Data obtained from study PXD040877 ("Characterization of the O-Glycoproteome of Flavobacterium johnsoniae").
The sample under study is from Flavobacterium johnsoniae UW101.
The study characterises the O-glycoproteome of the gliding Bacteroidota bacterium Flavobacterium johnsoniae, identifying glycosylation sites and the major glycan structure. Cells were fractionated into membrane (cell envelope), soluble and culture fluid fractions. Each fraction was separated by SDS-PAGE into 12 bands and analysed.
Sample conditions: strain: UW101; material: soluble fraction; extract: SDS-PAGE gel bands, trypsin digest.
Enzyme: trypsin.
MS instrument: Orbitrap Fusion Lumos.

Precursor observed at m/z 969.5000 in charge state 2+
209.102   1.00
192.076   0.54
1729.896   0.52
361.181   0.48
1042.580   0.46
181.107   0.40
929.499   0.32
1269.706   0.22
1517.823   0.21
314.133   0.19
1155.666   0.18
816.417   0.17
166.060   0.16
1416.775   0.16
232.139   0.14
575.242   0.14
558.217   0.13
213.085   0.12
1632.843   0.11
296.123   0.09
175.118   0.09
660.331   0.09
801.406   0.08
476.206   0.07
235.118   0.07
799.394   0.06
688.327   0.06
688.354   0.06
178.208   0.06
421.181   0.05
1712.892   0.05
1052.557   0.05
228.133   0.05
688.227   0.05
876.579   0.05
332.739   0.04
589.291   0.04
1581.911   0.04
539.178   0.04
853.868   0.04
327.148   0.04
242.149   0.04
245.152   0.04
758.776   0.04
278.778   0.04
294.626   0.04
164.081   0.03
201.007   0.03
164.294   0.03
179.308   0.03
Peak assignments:
175.118  y1
232.139  y2
361.181  y3
476.206  y4
589.291  y5
688.354  y6
816.417  y7
929.499  y8
1042.580  y9
1155.666  y10
1269.706  y11
1416.775  y12
1517.823  y13
1632.843  y14
1729.896  y15
209.102  b2
421.181  b4
799.394  y7-NH3
181.107  a2
213.085  int. PD
228.133  int. NI
235.118  int. HP
242.149  int. LQ
296.123  int. PDT-H2O
314.133  int. PDT
575.242  int. PDTFN
688.327  int. PDTFNI
Candidate: AHPDTFNILLQVLDEGR
Probability: 99%
Lower-ranked matches: none in contention
Mods: none
Molecular formula: C86H136N24O27
Error: -7.9 ppm
Intensity explained: 76%
Cleavages seen: 15 of 16
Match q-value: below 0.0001
Protein match: Chaperone protein ClpB (clpB, A5FED1)
Location: 680-696
Observed mass: 1936.985 Da